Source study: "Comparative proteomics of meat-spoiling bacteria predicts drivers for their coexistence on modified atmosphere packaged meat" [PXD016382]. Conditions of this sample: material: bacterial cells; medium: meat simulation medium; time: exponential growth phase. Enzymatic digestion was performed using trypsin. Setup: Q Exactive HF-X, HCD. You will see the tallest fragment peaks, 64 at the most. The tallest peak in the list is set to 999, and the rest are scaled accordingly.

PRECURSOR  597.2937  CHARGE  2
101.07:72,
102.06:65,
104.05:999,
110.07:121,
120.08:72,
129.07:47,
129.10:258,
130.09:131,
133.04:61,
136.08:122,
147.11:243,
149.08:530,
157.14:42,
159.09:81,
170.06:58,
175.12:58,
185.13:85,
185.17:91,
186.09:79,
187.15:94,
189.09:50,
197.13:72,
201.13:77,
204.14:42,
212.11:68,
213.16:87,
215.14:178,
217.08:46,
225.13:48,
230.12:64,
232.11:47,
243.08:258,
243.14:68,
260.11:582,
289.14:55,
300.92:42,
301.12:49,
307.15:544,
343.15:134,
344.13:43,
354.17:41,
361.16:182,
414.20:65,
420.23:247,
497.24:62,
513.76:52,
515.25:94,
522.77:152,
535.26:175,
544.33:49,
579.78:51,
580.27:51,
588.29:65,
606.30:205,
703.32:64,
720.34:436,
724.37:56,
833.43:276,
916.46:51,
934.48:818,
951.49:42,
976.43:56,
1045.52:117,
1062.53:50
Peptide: MQTLNADIC(cam)K
Match confidence: firm
Could also be: none
PTMs: carbamidomethylation on C9
Calculated monoisotopic mass: 1192.5580 Da
Mass error: +12.4 ppm
Bonds covered: 9 of 9
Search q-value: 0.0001
Protein match: 3-dehydroquinate dehydratase (aroD, A0AAW9JTN6)
Precursor neutral mass: 1192.573 Da
Fragment matches:
101.07:72 imm(Q),
102.06:65 ?,
104.05:999 imm(M),
110.07:121 ?,
120.08:72 ?,
129.07:47 ?,
129.10:258 y1-H2O+,
130.09:131 y1-NH3+,
133.04:61 imm(C(cam)),
136.08:122 ?,
147.11:243 y1+,
149.08:530 ?,
157.14:42 ?,
159.09:81 ?,
170.06:58 ?,
175.12:58 ?,
185.13:85 ?,
185.17:91 ?,
186.09:79 int NA,
187.15:94 int TL-CO,
189.09:50 ?,
197.13:72 int TL-H2O,
201.13:77 ?,
204.14:42 ?,
212.11:68 int QT-H2O,
213.16:87 ?,
215.14:178 int TL,
217.08:46 ?,
225.13:48 ?,
230.12:64 int QT,
232.11:47 a2+,
243.08:258 b2-NH3+,
243.14:68 ?,
260.11:582 b2+,
289.14:55 y2-H2O+,
300.92:42 ?,
301.12:49 int NAD,
307.15:544 y2+,
343.15:134 b3-H2O+,
344.13:43 b3-NH3+,
354.17:41 ?,
361.16:182 b3+,
414.20:65 int LNAD,
420.23:247 y3+,
497.24:62 ?,
513.76:52 ?,
515.25:94 ?,
522.77:152 y9-H2O++,
535.26:175 y4+,
544.33:49 ?,
579.78:51 ?,
580.27:51 ?,
588.29:65 b5+,
606.30:205 y5+,
703.32:64 y6-NH3+,
720.34:436 y6+,
724.37:56 ?,
833.43:276 y7+,
916.46:51 y8-H2O+,
934.48:818 y8+,
951.49:42 ?,
976.43:56 ?,
1045.52:117 y9-NH3+,
1062.53:50 y9+